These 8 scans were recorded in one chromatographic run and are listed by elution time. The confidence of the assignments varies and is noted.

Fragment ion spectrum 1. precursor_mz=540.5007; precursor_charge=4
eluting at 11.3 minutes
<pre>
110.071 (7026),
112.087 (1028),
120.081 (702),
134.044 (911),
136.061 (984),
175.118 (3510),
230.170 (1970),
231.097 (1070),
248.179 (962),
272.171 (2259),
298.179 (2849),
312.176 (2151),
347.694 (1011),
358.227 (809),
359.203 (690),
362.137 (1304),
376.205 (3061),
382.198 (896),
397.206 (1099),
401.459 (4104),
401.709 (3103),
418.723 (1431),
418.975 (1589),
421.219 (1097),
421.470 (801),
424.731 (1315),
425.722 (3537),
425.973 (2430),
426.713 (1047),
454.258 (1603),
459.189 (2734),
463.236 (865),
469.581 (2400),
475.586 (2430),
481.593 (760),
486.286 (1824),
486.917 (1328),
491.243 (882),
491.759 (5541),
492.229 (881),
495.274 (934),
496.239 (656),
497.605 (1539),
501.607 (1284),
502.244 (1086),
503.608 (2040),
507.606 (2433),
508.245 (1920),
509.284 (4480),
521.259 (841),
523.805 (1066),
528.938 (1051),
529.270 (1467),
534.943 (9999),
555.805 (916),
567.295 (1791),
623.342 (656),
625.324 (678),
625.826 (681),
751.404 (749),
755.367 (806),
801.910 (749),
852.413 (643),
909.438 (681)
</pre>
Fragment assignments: 110.07: immonium H | 112.09: immonium R-NH3 | 134.04: y1 | 230.17: tag ion | 312.18: b3^2+ | 347.69: b4^2+ | 358.23: b1 | 362.14: y3 | 376.21: b5^2+ | 424.73: b6^2+ | 459.19: y4 | 486.29: b2 | 623.34: b3 | 751.40: b5 | 801.91: b13-H3PO4^2+
Peptide candidates:
  [+229.1629]-QQHAGPPHSHRGT[+79.9663]PPMD (likely)
  [+229.1629]-QQHAGPPHS[+79.9663]HRGTPPMD (long shot)
Localization is not certain.
Organism: Danio rerio

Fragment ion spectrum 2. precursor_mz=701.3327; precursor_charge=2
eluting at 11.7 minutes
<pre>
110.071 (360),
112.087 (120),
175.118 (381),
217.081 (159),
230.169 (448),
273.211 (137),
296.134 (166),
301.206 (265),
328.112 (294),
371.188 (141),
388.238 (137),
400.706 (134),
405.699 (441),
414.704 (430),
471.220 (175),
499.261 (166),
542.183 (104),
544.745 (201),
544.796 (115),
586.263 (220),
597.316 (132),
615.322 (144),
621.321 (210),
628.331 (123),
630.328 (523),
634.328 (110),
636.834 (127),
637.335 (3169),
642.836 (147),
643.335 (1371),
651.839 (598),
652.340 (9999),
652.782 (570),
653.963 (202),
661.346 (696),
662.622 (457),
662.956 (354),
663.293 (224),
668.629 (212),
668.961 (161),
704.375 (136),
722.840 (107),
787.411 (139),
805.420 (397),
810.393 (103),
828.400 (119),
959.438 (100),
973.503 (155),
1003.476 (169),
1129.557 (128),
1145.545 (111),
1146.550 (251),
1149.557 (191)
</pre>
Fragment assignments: 112.09: immonium R-NH3 | 175.12: y1 | 230.17: tag ion | 273.21: a1 | 301.21: b1 | 371.19: int. TTPA | 388.24: b2 | 499.26: y5-H3PO4 | 652.34: prec-H3PO4^2+ | 704.38: b6 | 787.41: b7-H2O | 805.42: b7 | 973.50: b9 | 1003.48: y11-H3PO4 | 1129.56: b11-H3PO4
Peptide candidates:
  [+229.1629]-ASGGTTTPASS[+79.9663]R (toss-up)
  [+229.1629]-ASGGTTTPAS[+79.9663]SR (long shot)
Localization is not certain.

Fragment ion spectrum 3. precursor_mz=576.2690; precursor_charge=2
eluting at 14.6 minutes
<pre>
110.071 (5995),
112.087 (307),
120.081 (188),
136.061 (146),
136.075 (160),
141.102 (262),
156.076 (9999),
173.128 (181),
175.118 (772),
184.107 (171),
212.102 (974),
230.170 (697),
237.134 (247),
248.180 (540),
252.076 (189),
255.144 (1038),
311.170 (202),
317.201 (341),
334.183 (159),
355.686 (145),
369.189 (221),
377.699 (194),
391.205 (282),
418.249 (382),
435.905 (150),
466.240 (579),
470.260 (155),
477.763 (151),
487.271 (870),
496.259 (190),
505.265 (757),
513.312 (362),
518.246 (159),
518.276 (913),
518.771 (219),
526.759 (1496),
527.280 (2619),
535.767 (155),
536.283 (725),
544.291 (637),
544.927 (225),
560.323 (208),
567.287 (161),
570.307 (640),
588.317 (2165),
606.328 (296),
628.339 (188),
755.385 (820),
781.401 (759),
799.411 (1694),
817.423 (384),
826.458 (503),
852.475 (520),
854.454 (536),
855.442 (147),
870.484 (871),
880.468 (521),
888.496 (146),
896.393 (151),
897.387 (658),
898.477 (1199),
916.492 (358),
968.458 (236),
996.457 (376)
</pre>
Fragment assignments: 110.07: immonium H | 156.08: y1 | 184.11: int. PN-CO | 212.10: int. PN | 230.17: tag ion | 237.13: y2-H2O | 255.14: y2 | 311.17: int. PNV | 317.20: b1 | 369.19: y3 | 418.25: b2 | 466.24: y4 | 487.27: b3-H3PO4 | 527.28: prec-H3PO4^2+ | 567.29: y5 | 588.32: b4-H3PO4 | 799.41: b6-H3PO4 | 897.39: b6 | 898.48: b7-H3PO4 | 968.46: a7 | 996.46: b7
Peptide candidates:
  [+229.1629]-STS[+79.9663]TPNVH (very likely)
Calculated monoisotopic mass: 1150.5223 Da
Precursor mass error: +1.0 ppm
Explained intensity: 65%

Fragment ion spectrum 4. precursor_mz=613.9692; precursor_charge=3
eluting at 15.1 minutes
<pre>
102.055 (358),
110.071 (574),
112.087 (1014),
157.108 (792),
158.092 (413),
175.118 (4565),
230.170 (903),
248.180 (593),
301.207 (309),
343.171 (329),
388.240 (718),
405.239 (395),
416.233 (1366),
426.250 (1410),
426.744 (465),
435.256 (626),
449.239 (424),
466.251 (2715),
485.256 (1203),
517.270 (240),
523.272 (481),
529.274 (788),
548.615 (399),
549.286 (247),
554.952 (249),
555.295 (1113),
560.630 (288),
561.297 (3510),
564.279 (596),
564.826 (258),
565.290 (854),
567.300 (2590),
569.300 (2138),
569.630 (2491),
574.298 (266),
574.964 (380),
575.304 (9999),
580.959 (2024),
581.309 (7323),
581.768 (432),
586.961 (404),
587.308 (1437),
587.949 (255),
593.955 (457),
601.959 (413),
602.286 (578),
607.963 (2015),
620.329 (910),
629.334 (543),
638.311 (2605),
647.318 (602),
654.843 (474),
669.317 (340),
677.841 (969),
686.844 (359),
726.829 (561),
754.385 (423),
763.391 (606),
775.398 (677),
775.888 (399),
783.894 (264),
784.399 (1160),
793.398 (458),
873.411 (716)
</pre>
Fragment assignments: 102.06: immonium E | 112.09: immonium R-NH3 | 157.11: y1-H2O | 158.09: y1-NH3 | 175.12: y1 | 230.17: tag ion | 301.21: b1 | 388.24: y3 | 416.23: b2 | 426.74: y7-NH3^2+ | 435.26: y7^2+ | 485.26: b3-H2O | 581.31: prec-H3PO4^3+ | 607.96: prec-H2O^3+ | 620.33: b10-H3PO4^2+ | 669.32: b10^2+ | 677.84: b11-H3PO4^2+ | 726.83: b11^2+ | 784.40: b13-H3PO4^2+ | 873.41: b7-H3PO4
Peptide candidates:
  [+229.1629]-ADSTAS[+79.9663]EPLRN[+0.9840]GRR (toss-up)

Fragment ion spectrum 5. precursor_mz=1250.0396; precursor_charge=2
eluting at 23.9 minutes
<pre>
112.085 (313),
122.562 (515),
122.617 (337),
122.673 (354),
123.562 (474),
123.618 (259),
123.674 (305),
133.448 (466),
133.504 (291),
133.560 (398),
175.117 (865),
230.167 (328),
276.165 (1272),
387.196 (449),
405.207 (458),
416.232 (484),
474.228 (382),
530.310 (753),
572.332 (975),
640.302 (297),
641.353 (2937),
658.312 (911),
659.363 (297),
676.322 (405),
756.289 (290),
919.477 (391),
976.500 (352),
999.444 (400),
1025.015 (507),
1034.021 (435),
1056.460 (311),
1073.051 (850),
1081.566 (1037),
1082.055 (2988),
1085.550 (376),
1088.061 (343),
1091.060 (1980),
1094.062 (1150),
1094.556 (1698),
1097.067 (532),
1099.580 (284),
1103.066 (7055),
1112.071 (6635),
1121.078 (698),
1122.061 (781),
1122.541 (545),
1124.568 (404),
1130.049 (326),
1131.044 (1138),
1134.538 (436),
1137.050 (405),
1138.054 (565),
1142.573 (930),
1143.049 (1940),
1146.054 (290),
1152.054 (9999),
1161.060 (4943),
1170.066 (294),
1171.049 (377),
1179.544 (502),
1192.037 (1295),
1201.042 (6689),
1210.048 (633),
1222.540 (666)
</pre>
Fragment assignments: 112.09: immonium R-NH3 | 175.12: y1 | 230.17: tag ion | 276.17: y2 | 387.20: y3-H2O | 405.21: y3 | 416.23: b2 | 474.23: y4-H3PO4 | 572.33: b3 | 641.35: b4-H3PO4 | 658.31: y6-H3PO4 | 756.29: y6 | 999.44: b6 | 1056.46: b7 | 1081.57: y10-H3PO4 | 1179.54: y10 | 1201.04: prec-H3PO4^2+ | 1222.54: b9-H3PO4
Peptide candidates:
  [+229.1629]-GERS[+79.9663]PYGPS[+79.9663]PLGRPSS[+79.9663]ETR (toss-up)
  [+229.1629]-GERSPY[+79.9663]GPS[+79.9663]PLGRPSS[+79.9663]ETR (long shot)
  [+229.1629]-GERS[+79.9663]PYGPS[+79.9663]PLGRPS[+79.9663]SETR (long shot)
Localization is not certain.
Organism: Danio rerio

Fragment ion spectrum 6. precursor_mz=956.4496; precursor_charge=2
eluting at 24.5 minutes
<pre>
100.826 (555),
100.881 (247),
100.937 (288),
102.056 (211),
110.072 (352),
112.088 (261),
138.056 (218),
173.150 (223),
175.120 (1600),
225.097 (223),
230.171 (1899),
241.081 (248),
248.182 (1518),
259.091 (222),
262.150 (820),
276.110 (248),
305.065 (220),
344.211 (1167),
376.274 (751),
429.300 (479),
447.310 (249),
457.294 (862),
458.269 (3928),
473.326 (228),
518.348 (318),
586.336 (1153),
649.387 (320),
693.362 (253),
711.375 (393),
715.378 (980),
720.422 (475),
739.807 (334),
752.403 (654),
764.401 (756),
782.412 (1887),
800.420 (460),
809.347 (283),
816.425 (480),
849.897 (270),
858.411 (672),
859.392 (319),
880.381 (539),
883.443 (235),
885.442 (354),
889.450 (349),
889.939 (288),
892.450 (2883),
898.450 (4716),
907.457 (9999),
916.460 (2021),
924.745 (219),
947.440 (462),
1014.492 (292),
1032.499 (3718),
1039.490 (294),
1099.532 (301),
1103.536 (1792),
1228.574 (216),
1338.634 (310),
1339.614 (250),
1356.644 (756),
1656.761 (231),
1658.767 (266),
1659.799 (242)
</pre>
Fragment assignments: 175.12: y1 | 230.17: tag ion | 241.08: int. EE-H2O | 259.09: int. EE | 262.15: y2 | 344.21: b1 | 429.30: a2 | 457.29: b2 | 458.27: y4 | 586.34: b3 | 711.38: y7-H3PO4 | 715.38: b4 | 782.41: y8-H3PO4 | 809.35: y7 | 816.43: b5 | 880.38: y8 | 907.46: prec-H3PO4^2+ | 947.44: prec-H2O^2+ | 1014.49: b7-H2O | 1032.50: b7 | 1099.53: y11-H3PO4 | 1103.54: b8 | 1228.57: y12-H3PO4 | 1356.64: b11-H3PO4
Peptide candidates:
  [+229.1629]-NLEETTDAPSS[+79.9663]PVSR (very likely)
Calculated monoisotopic mass: 1910.8826 Da
Precursor mass error: +1.1 ppm
Explained intensity: 60%
Organism: Danio rerio

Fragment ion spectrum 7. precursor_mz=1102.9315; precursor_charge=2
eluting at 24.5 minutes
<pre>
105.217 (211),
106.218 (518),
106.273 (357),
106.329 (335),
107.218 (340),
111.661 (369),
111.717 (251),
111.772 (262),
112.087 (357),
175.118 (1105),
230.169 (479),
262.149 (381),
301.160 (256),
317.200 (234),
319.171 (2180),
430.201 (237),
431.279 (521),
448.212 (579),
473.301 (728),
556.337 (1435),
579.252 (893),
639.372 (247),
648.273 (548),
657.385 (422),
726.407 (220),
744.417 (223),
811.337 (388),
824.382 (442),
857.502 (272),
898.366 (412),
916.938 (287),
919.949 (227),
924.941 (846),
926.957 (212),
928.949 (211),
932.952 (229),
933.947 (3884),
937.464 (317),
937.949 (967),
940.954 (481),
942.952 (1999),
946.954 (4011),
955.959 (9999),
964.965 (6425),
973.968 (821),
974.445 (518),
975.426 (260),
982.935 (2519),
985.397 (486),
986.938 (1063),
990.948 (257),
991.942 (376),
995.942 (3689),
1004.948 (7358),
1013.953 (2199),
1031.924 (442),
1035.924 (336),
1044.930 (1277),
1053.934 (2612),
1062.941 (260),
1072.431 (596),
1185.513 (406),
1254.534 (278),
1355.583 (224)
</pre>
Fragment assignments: 112.09: immonium R-NH3 | 175.12: y1 | 230.17: tag ion | 262.15: y2 | 301.16: y3-H2O | 317.20: b1 | 319.17: y3 | 430.20: y4-H2O | 448.21: y4 | 473.30: b2 | 556.34: b3-H3PO4 | 579.25: y5 | 648.27: y6-H3PO4 | 657.39: b4-H3PO4 | 811.34: y7-H3PO4 | 824.38: b5-H3PO4 | 898.37: y8-H3PO4 | 937.46: b6-H3PO4 | 985.40: y9-H3PO4 | 1053.93: prec-H3PO4^2+ | 1072.43: y10-H3PO4 | 1185.51: y11-H3PO4
Peptide candidates:
  [+229.1629]-SRT[+79.9663]TS[+79.9663]LSSSYS[+79.9663]MEGSR (likely)
  [+229.1629]-SRTT[+79.9663]S[+79.9663]LSSSYS[+79.9663]MEGSR (long shot)
Localization is not certain.
Organism: Danio rerio

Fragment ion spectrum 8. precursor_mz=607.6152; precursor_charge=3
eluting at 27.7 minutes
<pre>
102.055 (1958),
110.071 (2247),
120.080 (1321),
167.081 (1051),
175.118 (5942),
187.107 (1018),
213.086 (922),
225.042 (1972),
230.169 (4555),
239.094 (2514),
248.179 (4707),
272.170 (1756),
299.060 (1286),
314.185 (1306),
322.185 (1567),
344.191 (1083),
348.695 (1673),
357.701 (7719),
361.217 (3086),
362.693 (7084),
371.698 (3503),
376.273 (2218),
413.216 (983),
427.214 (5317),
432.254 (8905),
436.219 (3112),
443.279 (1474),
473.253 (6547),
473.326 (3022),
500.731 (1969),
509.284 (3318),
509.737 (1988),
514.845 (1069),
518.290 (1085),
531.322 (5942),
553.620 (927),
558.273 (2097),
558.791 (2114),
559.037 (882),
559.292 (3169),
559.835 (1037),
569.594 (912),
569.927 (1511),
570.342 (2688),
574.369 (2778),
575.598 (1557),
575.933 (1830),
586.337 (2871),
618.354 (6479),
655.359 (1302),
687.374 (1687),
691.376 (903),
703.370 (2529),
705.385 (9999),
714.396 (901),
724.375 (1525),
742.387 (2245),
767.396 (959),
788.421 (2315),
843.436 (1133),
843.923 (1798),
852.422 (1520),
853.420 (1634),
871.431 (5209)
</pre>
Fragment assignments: 102.06: immonium E | 175.12: y1 | 230.17: tag ion | 344.19: y3-NH3 | 361.22: y3 | 432.25: y4 | 473.25: b3 | 531.32: y5 | 586.34: b4 | 618.35: y6 | 655.36: b5-H3PO4 | 687.37: y7-H2O | 705.39: y7 | 742.39: b6-H3PO4 | 788.42: y8-CH4SO | 852.42: y8 | 853.42: y8 isotope | 871.43: b7-H3PO4
Peptide candidates:
  [+229.1629]-AGDLS[+79.9663]SEM[+15.9949]SSVASVR (toss-up)
  [+229.1629]-AGDLSS[+79.9663]EM[+15.9949]SSVASVR (long shot)
Localization is not certain.

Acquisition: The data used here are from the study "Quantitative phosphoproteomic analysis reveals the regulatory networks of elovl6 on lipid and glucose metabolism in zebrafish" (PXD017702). Sampled organism(s): Danio rerio. Liver lysis in 8 M urea, trypsin digestion, TMT labelling and pooling, high-pH reverse-phase fractionation into 6 fractions, IMAC phosphopeptide enrichment; nanoLC (EASY-nLC 1000) Q Exactive Plus DDA, HCD. Experimental condition: material: liver; extract: IMAC phosphopeptide enrichment; tmt mix: wild type and elovl6 knockout livers. Cleaved with trypsin. Mass spectrometer Q Exactive Plus, fragmentation HCD.